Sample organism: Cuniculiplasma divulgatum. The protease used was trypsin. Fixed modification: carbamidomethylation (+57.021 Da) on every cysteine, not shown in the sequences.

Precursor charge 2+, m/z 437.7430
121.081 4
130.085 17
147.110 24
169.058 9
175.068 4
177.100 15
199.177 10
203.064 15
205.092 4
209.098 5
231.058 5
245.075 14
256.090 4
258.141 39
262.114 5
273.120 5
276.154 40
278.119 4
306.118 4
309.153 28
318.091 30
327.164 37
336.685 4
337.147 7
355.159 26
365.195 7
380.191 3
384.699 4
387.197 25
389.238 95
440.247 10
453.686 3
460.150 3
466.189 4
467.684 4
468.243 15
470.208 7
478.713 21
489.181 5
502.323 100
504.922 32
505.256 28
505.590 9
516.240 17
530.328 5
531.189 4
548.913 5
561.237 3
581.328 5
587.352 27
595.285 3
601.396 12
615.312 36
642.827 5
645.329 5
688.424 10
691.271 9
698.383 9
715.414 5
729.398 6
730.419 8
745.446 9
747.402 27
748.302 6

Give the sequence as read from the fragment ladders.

The precursor sits at m/z 437.7430 with charge 2+, so the neutral mass is 873.471 Da.

y fragments, read from the C-terminus, starting with one water and one proton (19.018):
y1 147.110: +128.092 = K
y2 276.154: +129.044 = E
y3 389.238: +113.084 = L/I
y4 502.323: +113.085 = L/I
y5 601.396: +99.073 = V
y6 688.424: +87.028 = S
y7 745.446: +57.022 = G
From the end of the y ladder to the whole peptide (MH+): 129.03 = E

The peptide that matches is EGSVIIEK, with a calculated mass of 873.481 Da. The masses do not tell L from I, so that choice is not read from the ladders.

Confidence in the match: 90%
Explained peaks:
147.110 y1
276.154 y2
389.238 y3
502.323 y4
601.396 y5
688.424 y6
745.446 y7
130.085 y1-NH3
258.141 y2-H2O
169.058 b2-H2O
256.090 b3-H2O
355.159 b4-H2O
468.243 b5-H2O
581.328 b6-H2O